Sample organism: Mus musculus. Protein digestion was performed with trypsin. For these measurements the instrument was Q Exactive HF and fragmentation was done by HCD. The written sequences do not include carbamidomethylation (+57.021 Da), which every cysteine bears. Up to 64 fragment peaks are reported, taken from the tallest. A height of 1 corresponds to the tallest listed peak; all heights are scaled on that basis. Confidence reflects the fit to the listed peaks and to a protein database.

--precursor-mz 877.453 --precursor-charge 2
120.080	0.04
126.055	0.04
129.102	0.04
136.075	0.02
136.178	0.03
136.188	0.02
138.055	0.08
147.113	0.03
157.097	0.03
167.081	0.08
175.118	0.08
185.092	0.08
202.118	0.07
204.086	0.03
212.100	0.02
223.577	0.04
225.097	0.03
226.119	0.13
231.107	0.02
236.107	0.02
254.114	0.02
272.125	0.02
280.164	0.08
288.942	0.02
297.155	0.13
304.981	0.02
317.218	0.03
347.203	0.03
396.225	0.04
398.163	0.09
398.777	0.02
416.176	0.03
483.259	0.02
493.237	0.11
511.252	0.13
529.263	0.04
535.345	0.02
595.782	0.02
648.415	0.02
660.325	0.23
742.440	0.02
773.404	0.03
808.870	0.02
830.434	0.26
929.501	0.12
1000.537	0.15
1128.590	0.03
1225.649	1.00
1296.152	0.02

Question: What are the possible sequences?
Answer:
1. SGSPSLPQAVGLPSEATR [99%]

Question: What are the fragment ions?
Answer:
* 175.12 = y1
* 347.20 = y3
* 660.33 = y6
* 830.43 = y8
* 929.50 = y9
* 1000.54 = y10
* 1128.59 = y11
* 1225.65 = y12
* 416.18 = b5
* 529.26 = b6
* 398.16 = b5-H2O
* 511.25 = b6-H2O
* 129.10 = int VG-CO
* 157.10 = int VG
* 167.08 = int SP-H2O
* 185.09 = int SP
* 226.12 = int PQ
* 254.11 = int SPS-H2O
* 272.13 = int SPS
* 297.16 = int PQA
* 396.23 = int PQAV

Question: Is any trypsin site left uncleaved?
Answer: Zero missed sites.